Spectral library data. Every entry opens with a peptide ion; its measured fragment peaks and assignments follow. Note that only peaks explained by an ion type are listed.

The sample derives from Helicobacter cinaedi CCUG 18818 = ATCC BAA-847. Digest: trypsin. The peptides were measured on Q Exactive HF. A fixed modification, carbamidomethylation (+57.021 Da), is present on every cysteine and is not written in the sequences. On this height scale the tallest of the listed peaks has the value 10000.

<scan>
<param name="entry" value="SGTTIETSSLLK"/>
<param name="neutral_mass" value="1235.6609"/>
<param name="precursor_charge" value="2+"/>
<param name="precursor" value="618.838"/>
<mz>117.066 129.102 130.087 145.061 147.113 159.077 175.106 185.092 187.144 197.129 201.123 203.102 215.139 218.113 228.098 243.134 246.108 260.197 270.145 288.157 329.146 344.182 347.156 373.281 442.232 460.312 537.805 547.345 571.270 648.393 759.424 777.435 890.520 973.552 991.569</mz>
<height>452 1486 1417 1133 2063 423 338 1996 2214 414 968 580 851 504 1674 411 1138 2323 488 304 3813 410 409 976 773 971 445 1320 316 4512 1733 10000 5103 427 2859</height>
<ion>"a2" "y1-H2O" "y1-NH3" "b2" "y1" "int GT" "int TT-CO" "int TT-H2O" "int TI-CO" "int TI-H2O" "int SL" "int TT" "int TI" "a3" "b3-H2O" "int IE" "b3" "y2" "int SSL-H2O" "int SSL" "b4-H2O" "int TIE" "b4" "y3" "b5-H2O" "y4" "y10-H2O++" "y5" "b6-H2O" "y6" "y7-H2O" "y7" "y8" "y9-H2O" "y9"</ion>
</scan>
Chance of being right: 99%

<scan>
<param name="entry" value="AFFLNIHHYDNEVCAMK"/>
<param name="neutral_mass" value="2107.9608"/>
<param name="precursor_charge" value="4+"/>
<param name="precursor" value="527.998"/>
<mz>102.055 104.053 110.072 120.081 129.103 130.087 133.043 136.076 147.113 191.118 200.140 204.081 219.113 228.134 229.118 232.075 233.165 251.151 261.160 267.149 275.125 278.153 295.143 331.144 349.191 363.114 365.192 366.183 375.202 478.275 509.222 608.293 633.766 686.821 702.297 751.347 815.855 816.364 851.376 872.402 966.402 1129.470</mz>
<height>316 516 994 10000 1017 657 328 517 990 3333 202 458 989 416 169 814 1525 309 399 766 347 1023 171 308 643 596 313 446 338 236 2239 707 385 162 323 204 252 275 239 397 206 576</height>
<ion>"imm(E)" "imm(M)" "imm(H)" "imm(F)" "y1-H2O" "y1-NH3" "imm(C(cam))" "imm(Y)" "y1" "a2" "int LN-CO" "int CA-CO" "b2" "int LN" "int EV" "int CA" "int FL-CO" "int IH" "int FL" "int FF-CO" "int HH" "y2" "int FF" "int VCA" "y3" "int CAM" "int NIH" "b3" "int FLN" "int LNIH" "y4" "y5" "y10++" "b11++" "y11++" "b12++" "y13++" "y13++ isotope" "y7" "y14++" "y8" "y9"</ion>
</scan>
Chance of being right: 99%

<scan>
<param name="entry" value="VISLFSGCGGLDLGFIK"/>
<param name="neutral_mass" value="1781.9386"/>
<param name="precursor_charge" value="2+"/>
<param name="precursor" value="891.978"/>
<mz>120.081 129.103 130.086 133.043 147.113 173.129 183.113 185.165 201.123 213.160 228.134 229.119 235.108 260.198 282.181 300.192 318.182 348.195 395.265 447.260 464.288 577.377 692.400 919.529 1079.566 1136.580 1223.605 1370.678 1570.799</mz>
<height>6029 2588 911 1124 1819 2450 1627 7624 8203 5987 1920 3069 1092 1822 7045 5940 1411 1924 1773 1993 3207 4794 2168 4534 1907 5852 10000 6192 2834</height>
<ion>"imm(F)" "y1-H2O" "y1-NH3" "imm(C(cam))" "y1" "int IS-CO" "int IS-H2O" "a2" "int IS" "b2" "int GGL" "int LD" "int FS" "y2" "b3-H2O" "b3" "int LGF" "int SLF" "b4-H2O" "y4-NH3" "y4" "y5" "y6" "y9" "y10" "y11" "y12" "y13" "y15"</ion>
</scan>
Chance of being right: 99%

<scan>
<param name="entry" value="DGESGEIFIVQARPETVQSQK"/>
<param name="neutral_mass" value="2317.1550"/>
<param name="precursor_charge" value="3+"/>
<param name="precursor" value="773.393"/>
<mz>101.071 102.055 120.081 129.102 130.086 145.061 147.113 173.055 187.071 199.072 215.139 216.098 217.081 231.097 233.165 243.133 257.161 258.145 261.159 274.103 275.172 284.088 300.154 302.098 362.203 371.120 387.186 389.130 428.141 447.224 472.251 473.239 490.263 557.183 575.195 636.339 685.873 690.379 742.414 807.437 815.949 872.491 916.473 937.014 965.523 966.024 1009.041 1009.538 1072.579 1143.608 1271.671 1370.742 1483.812 1630.880</mz>
<height>712 3757 891 1924 999 3567 1798 4714 3613 1152 1149 814 1141 1302 1676 1107 785 1399 2651 7051 867 2170 1613 4128 3806 1377 1624 1678 1190 688 660 951 1616 1813 1362 1548 4038 900 4041 905 10000 5264 2406 1742 3096 4036 3708 5010 676 1663 2273 2942 1101 652</height>
<ion>"imm(Q)" "imm(E)" "imm(F)" "y1-H2O" "y1-NH3" "a2" "y1" "b2" "int GE" "int ES-H2O" "int EI-CO" "int QS" "int ES" "int ET" "int IF-CO" "int EI" "y2-H2O" "y2-NH3" "int IF" "a3" "y2" "b3-H2O" "int GEI" "b3" "y3" "b4-H2O" "int SGEI" "b4" "b5-H2O" "int GEIF" "y4-H2O" "y4-NH3" "y4" "b6-H2O" "b6" "y11++" "y12++" "y6" "y13++" "y14-NH3++" "y14++" "y15++" "y8" "y16++" "y17++" "y17++ isotope" "y18++" "y18++ isotope" "y9" "y10" "y11" "y12" "y13" "y14"</ion>
</scan>
Chance of being right: 99%